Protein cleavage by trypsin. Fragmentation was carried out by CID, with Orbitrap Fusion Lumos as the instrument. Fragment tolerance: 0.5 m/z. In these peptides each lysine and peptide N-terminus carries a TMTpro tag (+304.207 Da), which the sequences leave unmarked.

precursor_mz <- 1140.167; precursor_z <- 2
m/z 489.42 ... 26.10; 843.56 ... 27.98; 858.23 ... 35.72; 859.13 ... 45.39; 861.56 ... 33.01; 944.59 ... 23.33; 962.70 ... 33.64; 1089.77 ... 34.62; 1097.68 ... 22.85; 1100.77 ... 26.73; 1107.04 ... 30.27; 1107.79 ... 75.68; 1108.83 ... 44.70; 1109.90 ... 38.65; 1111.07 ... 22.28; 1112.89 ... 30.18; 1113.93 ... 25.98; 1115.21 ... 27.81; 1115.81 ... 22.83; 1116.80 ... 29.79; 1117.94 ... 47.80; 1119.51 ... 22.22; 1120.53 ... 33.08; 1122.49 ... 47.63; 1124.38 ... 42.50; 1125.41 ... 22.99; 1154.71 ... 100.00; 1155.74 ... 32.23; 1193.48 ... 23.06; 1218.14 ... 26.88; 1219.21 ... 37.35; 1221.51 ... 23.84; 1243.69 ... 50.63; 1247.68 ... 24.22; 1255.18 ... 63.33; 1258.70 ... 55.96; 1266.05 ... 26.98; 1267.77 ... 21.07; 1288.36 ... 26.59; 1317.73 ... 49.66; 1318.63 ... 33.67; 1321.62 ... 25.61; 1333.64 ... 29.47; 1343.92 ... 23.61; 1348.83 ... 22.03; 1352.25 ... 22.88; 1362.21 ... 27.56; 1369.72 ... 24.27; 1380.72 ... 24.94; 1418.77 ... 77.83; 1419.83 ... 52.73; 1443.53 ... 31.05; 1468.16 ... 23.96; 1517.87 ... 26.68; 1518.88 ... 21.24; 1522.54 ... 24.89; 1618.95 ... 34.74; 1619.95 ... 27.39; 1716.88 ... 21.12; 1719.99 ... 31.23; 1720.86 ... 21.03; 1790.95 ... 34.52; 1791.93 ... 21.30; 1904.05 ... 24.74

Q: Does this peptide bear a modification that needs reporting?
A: No, there is none to report.

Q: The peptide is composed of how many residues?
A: Residues: 18.

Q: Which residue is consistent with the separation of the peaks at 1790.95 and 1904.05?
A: Peak-to-peak difference 113.10; matches leucine or isoleucine (L/I), residue mass 113.08.

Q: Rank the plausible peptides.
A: {"AIATTVTYPLQTVQSILR": 0.99}

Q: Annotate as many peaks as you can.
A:
489.42	b2+
843.56	b6-H2O+
861.56	b6+
944.59	y8+ or b7-H2O+
962.70	b7+
1097.68	a8+
1154.71	y10+
1155.74	y10+ 13C
1317.73	y11+
1318.63	y11+ 13C
1418.77	y12+
1419.83	y12+ 13C
1517.87	y13+
1518.88	y13+ 13C
1618.95	y14+
1619.95	y14+ 13C
1719.99	y15+
1720.86	y15+ 13C
1790.95	y16+
1791.93	y16+ 13C
1904.05	y17+

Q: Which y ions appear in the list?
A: y10, y11, y12, y13, y14, y15, y16 and y17.

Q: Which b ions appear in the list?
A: b2, b6 and b7.

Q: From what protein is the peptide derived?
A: Peroxisomal membrane protein PMP34 (SLC25A17, O43808), residues 214 to 231.

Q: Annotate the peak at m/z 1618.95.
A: m/z 1618.95 = y14+; the last 14 residues (TVTYPLQTVQSILR), charge 1+.